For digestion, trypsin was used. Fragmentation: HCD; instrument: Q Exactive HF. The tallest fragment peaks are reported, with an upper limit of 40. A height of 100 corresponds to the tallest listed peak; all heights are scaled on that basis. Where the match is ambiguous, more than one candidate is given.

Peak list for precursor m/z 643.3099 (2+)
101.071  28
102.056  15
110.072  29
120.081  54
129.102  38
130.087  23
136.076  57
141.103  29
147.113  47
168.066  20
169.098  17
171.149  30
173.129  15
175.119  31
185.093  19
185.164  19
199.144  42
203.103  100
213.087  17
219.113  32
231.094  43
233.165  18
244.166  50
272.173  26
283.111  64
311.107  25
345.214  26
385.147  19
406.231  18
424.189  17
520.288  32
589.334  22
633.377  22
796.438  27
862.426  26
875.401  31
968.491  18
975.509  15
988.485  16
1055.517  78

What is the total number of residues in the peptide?
Its length is 11 residues.

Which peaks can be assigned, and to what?
175.119 y1
272.173 y2
520.288 y4
633.377 y5
796.438 y6
968.491 y8
1055.517 y9
231.094 b2
213.087 b2-H2O
203.103 a2
102.056 Imm-E
120.081 Imm-F
136.076 Imm-Y

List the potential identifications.
TESGDYLTFPR
Confidence: 99%

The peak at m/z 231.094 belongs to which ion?
The ion b2 gives the peak at m/z 231.094; it corresponds to the first 2 residues (TE), charge 1+.

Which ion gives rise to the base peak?
Assignment for m/z 203.103: a2, i.e. the first 2 residues (TE), charge 1+, minus CO.

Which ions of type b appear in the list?
b2.